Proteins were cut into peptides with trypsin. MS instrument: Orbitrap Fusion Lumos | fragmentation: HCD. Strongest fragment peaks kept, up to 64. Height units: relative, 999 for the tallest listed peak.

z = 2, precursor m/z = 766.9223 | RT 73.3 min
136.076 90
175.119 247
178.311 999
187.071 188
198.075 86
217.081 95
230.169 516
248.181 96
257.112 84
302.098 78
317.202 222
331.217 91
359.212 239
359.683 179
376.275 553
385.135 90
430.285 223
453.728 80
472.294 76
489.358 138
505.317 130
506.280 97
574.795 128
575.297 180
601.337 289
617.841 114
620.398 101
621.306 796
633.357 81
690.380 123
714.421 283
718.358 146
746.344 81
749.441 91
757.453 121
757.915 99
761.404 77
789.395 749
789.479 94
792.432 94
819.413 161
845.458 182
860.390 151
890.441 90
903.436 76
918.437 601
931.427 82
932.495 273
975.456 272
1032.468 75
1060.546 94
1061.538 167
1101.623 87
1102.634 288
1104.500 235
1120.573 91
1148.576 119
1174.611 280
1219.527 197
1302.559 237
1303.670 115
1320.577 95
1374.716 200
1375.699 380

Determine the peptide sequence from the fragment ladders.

Precursor m/z 766.9223 at 2+ works out to 1531.830 Da neutral mass.

y ladder from the C-terminus, baseline water + proton = 19.018:
y1 175.119: +156.101 = R
y 819.413: +644.294 = a gap, left open
y 1061.538: +242.125 = a gap that fits E + L/I (order open)
MH+ minus the last y ion: 471.30 = a gap that fits E + L/I, after taking off the terminal +229.16 (order open)

From the N-terminus, the b series, with one proton (1.007) as its origin:
b1 359.212: +358.205 = E with the terminal +229.16
b2 472.294: +113.082 = L/I
b3 601.337: +129.043 = E
b4 714.421: +113.084 = L/I
b5 845.458: +131.037 = M
b6 932.495: +87.037 = S
b7 1060.546: +128.051 = Q

Joining the ladders at b 1060.546 and y 175.119: 298.18 = a gap, left open

Combined: [TMT6plex]-ELELMSQ[298.18]R. These steps give only the mass of each gap. Read L as L or I.

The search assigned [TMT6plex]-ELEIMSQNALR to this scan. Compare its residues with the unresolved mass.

Gap 298.18 -> NAL (298.164)
Peptide mass: 1531.823 Da (calculated).

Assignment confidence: confident, 99%
Assignments:
y1 175.119
whole tag 230.169
a1 331.217
b1 359.212
b2 472.294
b3 601.337
b4 714.421
p-H2O++ 757.915
y7 819.413
b5 845.458
b6 932.495
b7 1060.546
y9 1061.538